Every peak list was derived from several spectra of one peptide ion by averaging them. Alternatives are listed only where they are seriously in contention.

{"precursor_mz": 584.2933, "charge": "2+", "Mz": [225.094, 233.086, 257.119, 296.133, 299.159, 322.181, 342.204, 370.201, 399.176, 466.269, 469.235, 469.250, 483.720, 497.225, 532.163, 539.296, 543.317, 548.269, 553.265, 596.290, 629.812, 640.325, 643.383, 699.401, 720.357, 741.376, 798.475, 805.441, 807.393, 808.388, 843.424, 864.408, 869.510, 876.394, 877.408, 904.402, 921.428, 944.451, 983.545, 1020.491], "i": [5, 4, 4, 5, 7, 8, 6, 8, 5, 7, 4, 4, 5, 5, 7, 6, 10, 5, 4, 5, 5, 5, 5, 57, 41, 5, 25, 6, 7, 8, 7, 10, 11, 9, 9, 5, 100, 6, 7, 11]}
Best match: FVGGSPSVDFR
Confidence: 99%
Mods: none | Intensity explained: 41% | Bonds covered: 6 of 10
Peak annotations: {"y_9": 921.428, "y_6": 720.357, "y_10": 1020.491, "y_8": 864.408, "y_2": 322.181, "y_7": 807.393, "y_9-17": 904.402, "internal PSVD": 399.176}

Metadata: The sample under study is from Zea mays. Spectra were acquired by CID fragmentation.